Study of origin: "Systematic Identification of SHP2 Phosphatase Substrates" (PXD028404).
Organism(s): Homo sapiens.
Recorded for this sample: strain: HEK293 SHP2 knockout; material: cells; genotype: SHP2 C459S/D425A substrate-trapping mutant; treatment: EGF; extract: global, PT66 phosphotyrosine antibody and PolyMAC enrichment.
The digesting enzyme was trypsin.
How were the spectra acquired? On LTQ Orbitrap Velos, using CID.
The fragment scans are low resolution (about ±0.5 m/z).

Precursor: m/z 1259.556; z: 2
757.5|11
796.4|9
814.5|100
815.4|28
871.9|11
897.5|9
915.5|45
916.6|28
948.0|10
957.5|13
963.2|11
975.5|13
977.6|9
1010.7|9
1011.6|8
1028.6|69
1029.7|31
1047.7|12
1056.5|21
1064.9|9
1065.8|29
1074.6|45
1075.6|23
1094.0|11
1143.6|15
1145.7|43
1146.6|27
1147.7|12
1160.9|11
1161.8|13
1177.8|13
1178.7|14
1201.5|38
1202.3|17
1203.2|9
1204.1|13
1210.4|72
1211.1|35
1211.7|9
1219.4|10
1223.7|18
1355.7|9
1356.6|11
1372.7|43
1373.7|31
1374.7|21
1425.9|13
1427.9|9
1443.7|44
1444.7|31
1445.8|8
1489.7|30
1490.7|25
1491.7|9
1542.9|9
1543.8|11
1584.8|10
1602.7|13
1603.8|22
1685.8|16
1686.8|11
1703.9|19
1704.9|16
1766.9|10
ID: LC[+58.0055]DFGSASHVADNDITPY[+79.9663]LVSR
Probability: 90%
Source protein: Serine/threonine-protein kinase PRP4 homolog (PRP4K, Q13523)
Protein positions: 832-853
Organism: Homo sapiens
Precursor neutral mass: 2517.097 Da
Peaks accounted for: [(814.5, "y6"), (815.4, "y6 isotope"), (915.5, "y7"), (916.6, "y7 isotope"), (963.2, "y17^2+"), (1028.6, "y8"), (1029.7, "y8 isotope"), (1075.6, "b10"), (1143.6, "y9"), (1355.7, "y11-NH3"), (1372.7, "y11"), (1373.7, "y11 isotope"), (1443.7, "y12"), (1444.7, "y12 isotope"), (1542.9, "y13"), (1603.8, "b15"), (1766.9, "y15")]